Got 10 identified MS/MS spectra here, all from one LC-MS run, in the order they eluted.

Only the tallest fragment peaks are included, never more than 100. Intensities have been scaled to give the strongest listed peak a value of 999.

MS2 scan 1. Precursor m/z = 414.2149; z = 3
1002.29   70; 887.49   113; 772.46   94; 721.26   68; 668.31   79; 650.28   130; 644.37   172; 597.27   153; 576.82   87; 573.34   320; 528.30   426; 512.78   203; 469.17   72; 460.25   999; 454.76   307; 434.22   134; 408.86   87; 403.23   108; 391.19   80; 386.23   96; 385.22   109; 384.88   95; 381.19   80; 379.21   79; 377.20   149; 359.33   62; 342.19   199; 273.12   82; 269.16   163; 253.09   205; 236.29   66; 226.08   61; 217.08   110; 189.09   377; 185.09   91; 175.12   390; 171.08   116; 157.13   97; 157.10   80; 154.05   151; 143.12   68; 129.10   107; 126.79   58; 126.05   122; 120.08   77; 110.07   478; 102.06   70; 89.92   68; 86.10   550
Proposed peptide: SEHDKALGLDR
ID confidence: 0.99
Chemical formula: C51H85N17O19
Theoretical neutral mass: 1239.6208 Da
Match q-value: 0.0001
Source protein: Putative heat shock protein (C3747_41g239, A0A2V2WYV3)
Annotation:
Imm-L/I	86.10
Imm-E	102.06
Imm-H	110.07
y1	175.12
a2	189.09
b2	217.08
b4-H2O^2+	226.08
int(HD)	253.09
y2-NH3	273.12
y9^3+	342.19
int(HDK)	381.19
y3-H2O	385.22
b7^2+	391.19
y3	403.23
y4	460.25
b4	469.17
y9^2+	512.78
y5	573.34
b5	597.27
y6	644.37
b6-H2O	650.28
b6	668.31
y7	772.46
y8	887.49

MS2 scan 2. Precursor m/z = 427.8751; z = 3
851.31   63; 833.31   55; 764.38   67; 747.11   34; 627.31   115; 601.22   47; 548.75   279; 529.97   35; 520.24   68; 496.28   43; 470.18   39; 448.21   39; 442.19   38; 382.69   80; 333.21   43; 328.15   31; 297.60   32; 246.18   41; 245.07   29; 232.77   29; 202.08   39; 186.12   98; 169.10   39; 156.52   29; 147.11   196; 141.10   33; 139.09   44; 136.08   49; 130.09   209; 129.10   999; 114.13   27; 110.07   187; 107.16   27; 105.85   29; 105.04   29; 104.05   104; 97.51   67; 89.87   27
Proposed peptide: GKGGSMHMYSVK
ID confidence: 0.99
Chemical formula: C54H88N16O16S2
Theoretical neutral mass: 1280.6006 Da
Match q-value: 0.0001
Annotation:
Imm-M	104.05
Imm-H	110.07
y1-H2O	129.10
y1-NH3	130.09
Imm-Y	136.08
y1	147.11
b2-NH3	169.10
b2	186.12
int(GGS)	202.08
y2	246.18
b7^2+	328.15
y3	333.21
y6^2+	382.69
y7^2+	448.21
y4	496.28
y9^2+	520.24
y10^2+	548.75
y5	627.31
y6	764.38

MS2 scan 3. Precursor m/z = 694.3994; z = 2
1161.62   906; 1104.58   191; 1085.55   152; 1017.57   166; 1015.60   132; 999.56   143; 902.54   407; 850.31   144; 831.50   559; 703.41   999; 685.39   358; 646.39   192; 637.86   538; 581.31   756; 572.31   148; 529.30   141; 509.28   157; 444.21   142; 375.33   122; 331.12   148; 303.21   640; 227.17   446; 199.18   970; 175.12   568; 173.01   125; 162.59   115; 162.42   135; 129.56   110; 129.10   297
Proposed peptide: LLGSDAKGTLEKR
ID confidence: 0.99
Chemical formula: C59H106N18O20
Theoretical neutral mass: 1386.7831 Da
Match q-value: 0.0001
Annotation:
y1	175.12
a2	199.18
b2	227.17
y2	303.21
int(GSDA)	331.12
y9^2+	509.28
y11-H2O^2+	572.31
y11^2+	581.31
y12^2+	637.86
y5	646.39
b7	685.39
y6	703.41
y7	831.50
y8	902.54
y9-H2O	999.56
y9	1017.57
y10	1104.58
y11	1161.62

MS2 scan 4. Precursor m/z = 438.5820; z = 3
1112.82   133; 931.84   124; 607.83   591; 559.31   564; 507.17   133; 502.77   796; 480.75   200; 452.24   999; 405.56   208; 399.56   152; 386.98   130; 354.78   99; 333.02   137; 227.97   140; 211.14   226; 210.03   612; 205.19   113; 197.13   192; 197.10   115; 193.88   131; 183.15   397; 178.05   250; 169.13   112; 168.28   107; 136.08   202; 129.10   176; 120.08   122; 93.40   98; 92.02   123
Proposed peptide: VPLTPSGFPSRR
ID confidence: 0.90
Chemical formula: C59H96N18O16
Theoretical neutral mass: 1312.7252 Da
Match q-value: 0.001
Annotation:
Imm-F	120.08
a2	169.13
int(PL-CO)	183.15
b2	197.13
int(PL)	211.14
y11^3+	405.56
y8^2+	452.24
y9^2+	502.77
y10^2+	559.31
y11^2+	607.83

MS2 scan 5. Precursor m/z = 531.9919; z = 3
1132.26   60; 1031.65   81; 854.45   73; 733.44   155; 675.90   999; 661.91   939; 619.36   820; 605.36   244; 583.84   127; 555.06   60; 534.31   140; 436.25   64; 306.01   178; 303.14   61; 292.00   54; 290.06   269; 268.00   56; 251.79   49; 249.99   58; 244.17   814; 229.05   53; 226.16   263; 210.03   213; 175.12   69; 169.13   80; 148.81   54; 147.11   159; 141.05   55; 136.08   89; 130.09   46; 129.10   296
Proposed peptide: YRGAPVARPVVALPK
ID confidence: 0.90
Chemical formula: C74H124N22O17
Theoretical neutral mass: 1592.9515 Da
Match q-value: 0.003
Annotation:
y1-H2O	129.10
y1-NH3	130.09
Imm-Y	136.08
y1	147.11
y2-H2O	226.16
y2	244.17
b2-NH3	303.14
b8^2+	436.25
b10^2+	534.31
b11^2+	583.84
b12^2+	619.36
b13^2+	675.90

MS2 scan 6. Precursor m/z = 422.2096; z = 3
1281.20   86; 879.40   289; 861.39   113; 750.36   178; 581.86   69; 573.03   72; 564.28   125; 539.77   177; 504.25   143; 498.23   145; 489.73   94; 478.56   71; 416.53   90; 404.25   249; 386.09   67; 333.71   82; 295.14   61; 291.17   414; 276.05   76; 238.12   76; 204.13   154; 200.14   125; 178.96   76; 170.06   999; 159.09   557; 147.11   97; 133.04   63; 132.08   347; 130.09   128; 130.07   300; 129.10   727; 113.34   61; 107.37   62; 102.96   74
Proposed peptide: WAKEWC(cam)LSGK
ID confidence: 0.99
Chemical formula: C58H85N15O15S
Theoretical neutral mass: 1263.6070 Da
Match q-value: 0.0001
Annotation:
y1-H2O	129.10
y1-NH3	130.09
Imm-C(cam)	133.04
y1	147.11
Imm-W	159.09
int(AK)	200.14
y2	204.13
y3	291.17
y4	404.25
precursor-NH3^3+	416.53
b4-NH3	498.23
y8^2+	504.25
y9^2+	539.77
y5	564.28
y6	750.36
y7-H2O	861.39
y7	879.40

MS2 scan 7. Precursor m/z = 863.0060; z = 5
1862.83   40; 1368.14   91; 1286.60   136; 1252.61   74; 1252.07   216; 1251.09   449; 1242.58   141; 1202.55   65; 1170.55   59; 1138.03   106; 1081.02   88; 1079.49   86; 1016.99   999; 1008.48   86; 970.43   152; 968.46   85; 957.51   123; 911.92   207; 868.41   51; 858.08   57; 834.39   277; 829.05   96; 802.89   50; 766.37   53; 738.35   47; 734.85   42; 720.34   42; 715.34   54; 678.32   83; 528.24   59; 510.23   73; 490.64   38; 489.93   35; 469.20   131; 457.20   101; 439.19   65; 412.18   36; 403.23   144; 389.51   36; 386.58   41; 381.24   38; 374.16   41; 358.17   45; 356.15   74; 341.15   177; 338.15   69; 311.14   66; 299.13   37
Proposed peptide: GGSATTAEQKQQNQFYAPENQPISMHRNNISYMADVER
ID confidence: 0.90
Chemical formula: C181H280N56O63S2
Theoretical neutral mass: 4309.9869 Da
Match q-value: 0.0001
Annotation:
int(FY)	311.14
int(PEN)	341.15
b5-H2O	356.15
b5	374.16
y3	403.23
int(APEN)	412.18
b6-H2O	457.20
int(PENQ)	469.20
b7-H2O	528.24
y17^3+	678.32
b14^2+	715.34
y6	720.34
y13^2+	802.89
y21^3+	834.39
y22^3+	858.08
y14^2+	868.41
y15^2+	911.92
y16^2+	968.46
y8	970.43
y17-NH3^2+	1008.48
y17^2+	1016.99
y18^2+	1081.02
y19^2+	1138.03
b12-NH3	1170.55
y20^2+	1202.55
y21-NH3^2+	1242.58
y21^2+	1251.09
y22^2+	1286.60
y23^2+	1368.14

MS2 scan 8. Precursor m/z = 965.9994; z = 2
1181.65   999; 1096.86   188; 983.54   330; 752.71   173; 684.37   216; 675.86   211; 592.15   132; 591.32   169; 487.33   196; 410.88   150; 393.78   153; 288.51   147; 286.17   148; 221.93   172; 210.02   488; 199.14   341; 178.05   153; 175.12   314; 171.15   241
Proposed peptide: VVSYDWPTPHFDALKR
ID confidence: 0.90
Chemical formula: C91H131N23O24
Theoretical neutral mass: 1929.9737 Da
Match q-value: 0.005
Annotation:
a2	171.15
y1	175.12
b2	199.14
b3	286.17
y4	487.33
y10^2+	591.32
y11-NH3^2+	675.86
y11^2+	684.37
y8	983.54
y10	1181.65

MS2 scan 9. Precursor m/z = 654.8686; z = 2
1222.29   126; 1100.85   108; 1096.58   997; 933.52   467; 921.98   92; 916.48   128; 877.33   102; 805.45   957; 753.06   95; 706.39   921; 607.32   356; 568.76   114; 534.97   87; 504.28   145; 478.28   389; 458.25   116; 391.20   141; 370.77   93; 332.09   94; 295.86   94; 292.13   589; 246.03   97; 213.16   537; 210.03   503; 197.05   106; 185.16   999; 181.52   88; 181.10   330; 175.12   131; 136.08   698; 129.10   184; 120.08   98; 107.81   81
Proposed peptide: VIYQVVEGVFR
ID confidence: 0.99
Chemical formula: C62H97N15O16
Theoretical neutral mass: 1307.7238 Da
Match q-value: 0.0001
Annotation:
Imm-F	120.08
Imm-Y	136.08
y1	175.12
a2	185.16
b2	213.16
int(YQ)	292.13
int(YQV)	391.20
y8-H2O^2+	458.25
y4	478.28
b4	504.28
y5	607.32
y6	706.39
y7	805.45
y8-NH3	916.48
y8	933.52
y9	1096.58

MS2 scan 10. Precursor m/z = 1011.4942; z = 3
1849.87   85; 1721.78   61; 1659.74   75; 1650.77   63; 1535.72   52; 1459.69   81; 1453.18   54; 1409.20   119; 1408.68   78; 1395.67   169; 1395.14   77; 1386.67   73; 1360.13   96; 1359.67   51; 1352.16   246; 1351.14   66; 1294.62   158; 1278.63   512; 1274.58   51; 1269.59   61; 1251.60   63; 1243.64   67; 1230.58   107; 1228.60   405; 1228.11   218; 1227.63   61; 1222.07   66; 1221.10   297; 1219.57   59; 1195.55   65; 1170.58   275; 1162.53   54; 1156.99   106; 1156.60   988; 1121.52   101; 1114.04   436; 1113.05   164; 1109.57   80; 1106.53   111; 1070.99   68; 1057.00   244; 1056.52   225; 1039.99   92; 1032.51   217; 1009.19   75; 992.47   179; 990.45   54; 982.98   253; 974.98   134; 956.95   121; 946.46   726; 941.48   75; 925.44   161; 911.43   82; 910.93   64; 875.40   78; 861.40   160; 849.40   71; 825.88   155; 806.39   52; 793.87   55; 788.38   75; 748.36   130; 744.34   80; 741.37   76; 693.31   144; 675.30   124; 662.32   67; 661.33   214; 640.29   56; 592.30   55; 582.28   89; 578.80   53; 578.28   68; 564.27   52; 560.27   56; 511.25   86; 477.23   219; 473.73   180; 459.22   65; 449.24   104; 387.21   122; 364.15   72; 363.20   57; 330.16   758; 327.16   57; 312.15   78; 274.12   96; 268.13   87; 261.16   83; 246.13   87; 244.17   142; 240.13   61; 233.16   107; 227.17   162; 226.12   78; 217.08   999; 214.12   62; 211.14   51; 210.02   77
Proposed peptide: SELFTDIYVGEQYEHRTTQGTVYAKP
ID confidence: 0.90
Chemical formula: C136H202N34O45
Theoretical neutral mass: 3031.4563 Da
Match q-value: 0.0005
Annotation:
b2	217.08
y2	244.17
b3-H2O	312.15
b3	330.16
int(YAK)	363.20
int(FTD)	364.15
a4	449.24
b4-H2O	459.22
b4	477.23
b5-H2O	560.27
b5	578.28
b6-H2O	675.30
b6	693.31
b7-H2O	788.38
b7	806.39
y17^2+	982.98
y18^2+	1032.51
y19^2+	1114.04
y20^2+	1170.58
b21-H2O^2+	1219.57
y21^2+	1228.11
b21^2+	1228.60
b22-NH3^2+	1269.59
y22^2+	1278.63
b23-NH3^2+	1351.14
y23^2+	1352.16
b24-NH3^2+	1386.67
b24^2+	1395.14
y24^2+	1408.68

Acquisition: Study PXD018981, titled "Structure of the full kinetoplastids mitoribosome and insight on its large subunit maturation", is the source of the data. Species in the dataset: Leishmania tarentolae and Trypanosoma cruzi cruzi. Enzymatic digestion was performed using trypsin. The spectra were recorded on Q Exactive.